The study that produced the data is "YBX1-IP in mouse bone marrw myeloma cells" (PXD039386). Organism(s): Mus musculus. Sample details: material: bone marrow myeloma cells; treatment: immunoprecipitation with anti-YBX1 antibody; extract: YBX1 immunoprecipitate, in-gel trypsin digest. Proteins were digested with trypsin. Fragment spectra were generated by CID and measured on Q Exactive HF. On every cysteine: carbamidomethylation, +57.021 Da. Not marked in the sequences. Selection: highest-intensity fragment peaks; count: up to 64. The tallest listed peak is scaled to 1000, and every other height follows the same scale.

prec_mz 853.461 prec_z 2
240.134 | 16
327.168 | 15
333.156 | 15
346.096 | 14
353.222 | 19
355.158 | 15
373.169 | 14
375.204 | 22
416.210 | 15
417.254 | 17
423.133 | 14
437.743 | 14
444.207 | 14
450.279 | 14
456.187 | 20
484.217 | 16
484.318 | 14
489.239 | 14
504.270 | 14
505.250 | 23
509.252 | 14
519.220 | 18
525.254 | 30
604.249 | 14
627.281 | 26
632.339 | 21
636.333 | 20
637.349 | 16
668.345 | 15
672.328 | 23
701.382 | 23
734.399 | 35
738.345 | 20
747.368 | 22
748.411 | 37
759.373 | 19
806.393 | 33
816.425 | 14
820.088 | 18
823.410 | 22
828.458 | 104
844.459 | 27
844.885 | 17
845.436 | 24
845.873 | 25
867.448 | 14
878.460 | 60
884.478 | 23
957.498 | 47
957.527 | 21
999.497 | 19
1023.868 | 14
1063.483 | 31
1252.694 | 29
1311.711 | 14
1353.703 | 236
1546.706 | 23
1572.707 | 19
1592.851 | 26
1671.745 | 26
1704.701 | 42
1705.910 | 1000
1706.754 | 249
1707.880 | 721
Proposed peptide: [Glu->pyro-Glu]-EKLPGELEPVQAAQSK
Est. probability: 55%
Competing matches: something unlisted, probability 45%
Precursor neutral mass: 1704.907 Da
Annotated peaks:
1705.910  parent
1353.703  y13
828.458  y8
878.460  b8
957.498  y9
844.459  parent-18(2+)
632.339  y6
636.333  b6
353.222  b3
240.134  b2
637.349  b12(2+)
668.345  y13-18(2+)
416.210  y4-17
504.270  y5
450.279  b4